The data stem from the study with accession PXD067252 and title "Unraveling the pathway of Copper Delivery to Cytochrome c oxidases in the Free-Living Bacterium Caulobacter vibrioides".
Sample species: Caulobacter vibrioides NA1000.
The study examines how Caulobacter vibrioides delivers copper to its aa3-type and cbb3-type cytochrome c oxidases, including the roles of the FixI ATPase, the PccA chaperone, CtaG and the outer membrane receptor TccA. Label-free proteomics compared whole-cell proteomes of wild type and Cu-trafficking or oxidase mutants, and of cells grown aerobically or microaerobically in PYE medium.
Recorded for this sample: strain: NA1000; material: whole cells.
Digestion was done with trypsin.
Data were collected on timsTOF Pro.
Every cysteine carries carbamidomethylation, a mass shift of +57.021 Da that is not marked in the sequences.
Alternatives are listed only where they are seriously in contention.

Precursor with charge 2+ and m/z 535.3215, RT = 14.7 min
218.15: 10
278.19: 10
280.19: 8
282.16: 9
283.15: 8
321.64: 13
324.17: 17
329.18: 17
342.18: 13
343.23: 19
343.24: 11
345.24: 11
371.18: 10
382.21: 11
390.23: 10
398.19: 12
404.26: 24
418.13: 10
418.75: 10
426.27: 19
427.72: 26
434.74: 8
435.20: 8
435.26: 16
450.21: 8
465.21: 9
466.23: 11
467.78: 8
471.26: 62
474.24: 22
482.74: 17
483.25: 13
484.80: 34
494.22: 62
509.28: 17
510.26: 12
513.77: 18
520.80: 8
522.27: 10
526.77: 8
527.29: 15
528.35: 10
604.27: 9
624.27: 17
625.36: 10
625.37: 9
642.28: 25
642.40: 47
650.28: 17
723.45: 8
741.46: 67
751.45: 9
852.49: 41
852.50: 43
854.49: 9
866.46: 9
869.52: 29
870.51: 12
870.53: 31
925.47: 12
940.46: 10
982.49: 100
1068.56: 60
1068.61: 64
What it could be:
1. TVQVNGKPVK (very high)
Elemental formula: C47H84N14O14
Mass error: -0.7 ppm
Explained intensity: 23%
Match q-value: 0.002
Source protein: Regulatory protein FlaEY (flaEY, P15345)
Residues: 242-251
Species: Caulobacter vibrioides
Observed mass: 1068.628 Da
Labelled peaks:
218.15: 10 unknown
278.19: 10 unknown
280.19: 8 unknown
282.16: 9 unknown
283.15: 8 unknown
321.64: 13 unknown
324.17: 17 unknown
329.18: 17 b3
342.18: 13 int. QVN
343.23: 19 unknown
343.24: 11 y3
345.24: 11 unknown
371.18: 10 unknown
382.21: 11 unknown
390.23: 10 unknown
398.19: 12 unknown
404.26: 24 unknown
418.13: 10 unknown
418.75: 10 unknown
426.27: 19 unknown
427.72: 26 unknown
434.74: 8 unknown
435.20: 8 unknown
435.26: 16 y8^2
450.21: 8 unknown
465.21: 9 unknown
466.23: 11 unknown
467.78: 8 unknown
471.26: 62 unknown
474.24: 22 unknown
482.74: 17 unknown
483.25: 13 unknown
484.80: 34 y9^2
494.22: 62 unknown
509.28: 17 unknown
510.26: 12 unknown
513.77: 18 unknown
520.80: 8 unknown
522.27: 10 unknown
526.77: 8 unknown
527.29: 15 unknown
528.35: 10 y5
604.27: 9 unknown
624.27: 17 unknown
625.36: 10 unknown
625.37: 9 y6-NH3
642.28: 25 unknown
642.40: 47 y6
650.28: 17 unknown
723.45: 8 unknown
741.46: 67 y7
751.45: 9 unknown
852.49: 41 y8-NH3
852.50: 43 unknown
854.49: 9 unknown
866.46: 9 unknown
869.52: 29 y8
870.51: 12 unknown
870.53: 31 unknown
925.47: 12 unknown
940.46: 10 unknown
982.49: 100 unknown
1068.56: 60 unknown
1068.61: 64 unknown